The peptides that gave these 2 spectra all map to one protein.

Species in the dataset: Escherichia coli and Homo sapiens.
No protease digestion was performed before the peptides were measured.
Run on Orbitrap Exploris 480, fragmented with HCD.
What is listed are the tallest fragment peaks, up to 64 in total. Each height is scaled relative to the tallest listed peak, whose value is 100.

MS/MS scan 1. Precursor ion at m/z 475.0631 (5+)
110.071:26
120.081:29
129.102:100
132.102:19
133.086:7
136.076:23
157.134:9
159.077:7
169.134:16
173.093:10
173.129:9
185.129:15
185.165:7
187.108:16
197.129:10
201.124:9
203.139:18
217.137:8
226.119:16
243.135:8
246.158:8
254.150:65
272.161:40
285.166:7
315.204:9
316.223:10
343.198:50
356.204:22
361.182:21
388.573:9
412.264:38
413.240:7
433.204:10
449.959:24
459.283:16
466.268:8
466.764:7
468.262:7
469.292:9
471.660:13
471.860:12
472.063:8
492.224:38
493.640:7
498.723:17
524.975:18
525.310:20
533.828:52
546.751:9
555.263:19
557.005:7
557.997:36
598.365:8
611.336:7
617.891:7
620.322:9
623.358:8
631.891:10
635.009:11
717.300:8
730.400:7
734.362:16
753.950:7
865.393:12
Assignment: RQAIAERIKPVLMMNKMDRA, firm, 99%
Interpreted peaks:
110.071:26 unknown
120.081:29 unknown
129.102:100 unknown
132.102:19 unknown
133.086:7 unknown
136.076:23 unknown
157.134:9 unknown
159.077:7 unknown
169.134:16 unknown
173.093:10 unknown
173.129:9 unknown
185.129:15 unknown
185.165:7 unknown
187.108:16 unknown
197.129:10 unknown
201.124:9 unknown
203.139:18 unknown
217.137:8 unknown
226.119:16 unknown
243.135:8 unknown
246.158:8 y2
254.150:65 unknown
272.161:40 unknown
285.166:7 b2
315.204:9 unknown
316.223:10 unknown
343.198:50 unknown
356.204:22 b3
361.182:21 y3
388.573:9 b10+++
412.264:38 unknown
413.240:7 b7++
433.204:10 y7++
449.959:24 unknown
459.283:16 b12+++
466.268:8 unknown
466.764:7 unknown
468.262:7 unknown
469.292:9 b4
471.660:13 p-NH3^5
471.860:12 p-NH3^5 isotope
472.063:8 p-NH3^5 2nd isotope
492.224:38 y4
493.640:7 unknown
498.723:17 y8++
524.975:18 unknown
525.310:20 b9-NH3++
533.828:52 b9++
546.751:9 y9-NH3++
555.263:19 y9++
557.005:7 unknown
557.997:36 unknown
598.365:8 unknown
611.336:7 y15+++
617.891:7 unknown
620.322:9 y5
623.358:8 unknown
631.891:10 b11++
635.009:11 y16+++
717.300:8 unknown
730.400:7 unknown
734.362:16 y6
753.950:7 b13++
865.393:12 y7

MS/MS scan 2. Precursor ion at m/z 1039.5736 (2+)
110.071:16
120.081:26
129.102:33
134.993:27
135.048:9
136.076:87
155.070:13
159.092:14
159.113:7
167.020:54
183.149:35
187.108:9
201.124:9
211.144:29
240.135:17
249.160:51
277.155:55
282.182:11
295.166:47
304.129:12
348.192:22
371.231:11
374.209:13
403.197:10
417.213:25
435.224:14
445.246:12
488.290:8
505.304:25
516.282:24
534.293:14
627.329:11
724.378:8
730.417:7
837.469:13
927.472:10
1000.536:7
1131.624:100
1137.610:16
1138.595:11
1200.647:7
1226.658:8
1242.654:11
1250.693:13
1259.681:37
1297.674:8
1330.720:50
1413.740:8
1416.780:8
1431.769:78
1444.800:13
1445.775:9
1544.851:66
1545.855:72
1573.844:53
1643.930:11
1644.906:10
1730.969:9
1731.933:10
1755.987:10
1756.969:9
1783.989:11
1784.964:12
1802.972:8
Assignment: LYASVLTAQPRLMEPIYL, firm, 99%
Interpreted peaks:
110.071:16 unknown
120.081:26 unknown
129.102:33 unknown
134.993:27 unknown
135.048:9 unknown
136.076:87 Imm-Y
155.070:13 unknown
159.092:14 unknown
159.113:7 SV-CO internal
167.020:54 unknown
183.149:35 PI-CO internal
187.108:9 SV internal
201.124:9 unknown
211.144:29 PI internal
240.135:17 unknown
249.160:51 a2
277.155:55 b2
282.182:11 unknown
295.166:47 y2
304.129:12 unknown
348.192:22 b3
371.231:11 ASVL internal
374.209:13 PIY internal
403.197:10 unknown
417.213:25 b4-H2O
435.224:14 b4
445.246:12 unknown
488.290:8 unknown
505.304:25 y4
516.282:24 b5-H2O
534.293:14 b5
627.329:11 PRLME internal
724.378:8 PRLMEP internal
730.417:7 b7-H2O
837.469:13 unknown
927.472:10 unknown
1000.536:7 unknown
1131.624:100 y9
1137.610:16 unknown
1138.595:11 unknown
1200.647:7 unknown
1226.658:8 unknown
1242.654:11 y10-NH3
1250.693:13 unknown
1259.681:37 y10
1297.674:8 unknown
1330.720:50 y11
1413.740:8 unknown
1416.780:8 unknown
1431.769:78 y12
1444.800:13 b13
1445.775:9 unknown
1544.851:66 y13
1545.855:72 a14
1573.844:53 b14
1643.930:11 y14
1644.906:10 unknown
1730.969:9 y15
1731.933:10 unknown
1755.987:10 a16
1756.969:9 unknown
1783.989:11 b16
1784.964:12 y16-NH3
1802.972:8 unknown

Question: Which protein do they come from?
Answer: Elongation factor 2 (EEF2, P13639, Homo sapiens).

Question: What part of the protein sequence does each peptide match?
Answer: RQAIAERIKPVLMMNKMDRA (144-163), LYASVLTAQPRLMEPIYL (729-746).

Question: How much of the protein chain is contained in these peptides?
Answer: Residues covered: 38; residues in the protein: 858; coverage: 4%.